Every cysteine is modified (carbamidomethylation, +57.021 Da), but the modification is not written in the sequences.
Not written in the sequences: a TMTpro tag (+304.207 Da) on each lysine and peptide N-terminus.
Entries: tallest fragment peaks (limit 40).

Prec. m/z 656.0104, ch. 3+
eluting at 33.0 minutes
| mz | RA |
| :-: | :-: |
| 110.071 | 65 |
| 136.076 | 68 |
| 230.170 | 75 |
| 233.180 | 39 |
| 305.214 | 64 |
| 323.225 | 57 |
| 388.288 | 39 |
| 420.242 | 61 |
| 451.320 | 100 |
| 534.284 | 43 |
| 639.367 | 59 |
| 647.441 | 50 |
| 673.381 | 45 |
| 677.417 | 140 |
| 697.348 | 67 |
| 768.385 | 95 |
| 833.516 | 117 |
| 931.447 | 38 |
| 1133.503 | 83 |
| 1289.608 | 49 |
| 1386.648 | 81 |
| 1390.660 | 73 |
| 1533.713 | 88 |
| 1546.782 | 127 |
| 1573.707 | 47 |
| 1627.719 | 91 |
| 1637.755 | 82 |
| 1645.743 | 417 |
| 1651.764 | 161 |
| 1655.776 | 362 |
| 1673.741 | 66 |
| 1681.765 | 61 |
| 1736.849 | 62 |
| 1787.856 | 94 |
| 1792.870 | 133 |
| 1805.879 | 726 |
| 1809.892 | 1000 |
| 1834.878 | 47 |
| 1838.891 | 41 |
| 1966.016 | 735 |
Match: DNYAYSDRPEK
Assignment confidence: 0.99
Mods: only the fixed ones | Molecular formula: C74[13C]14H134N18[15N]4O28 | Calculated mass: 1965.0089 Da | Bond coverage: 9 of 10 | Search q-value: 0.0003 | Neutral mass: 1965.009 Da | Residues whose order the peaks leave open: S6-D7
Fragment annotation: 136.076 = Y immonium | 305.214 = whole tag | 420.242 = b1 | 451.320 = y1 | 534.284 = b2 | 677.417 = y3 | 697.348 = b3 | 768.385 = b4 | 833.516 = y4 | 931.447 = b5 | 1133.503 = b7 | 1289.608 = b8 | 1386.648 = b9 | 1546.782 = y10 | 1966.016 = parent

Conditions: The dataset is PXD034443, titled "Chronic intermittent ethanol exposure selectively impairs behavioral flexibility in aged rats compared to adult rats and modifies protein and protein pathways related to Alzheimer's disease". Material from Rattus norvegicus was analysed. Conditions of this sample: material: hippocampus; time: young adult (8 weeks old at start); tmt mix: ethanol gavage and water gavage rats; fraction: 18. The protease here was trypsin. Instrument used: Q Exactive HF.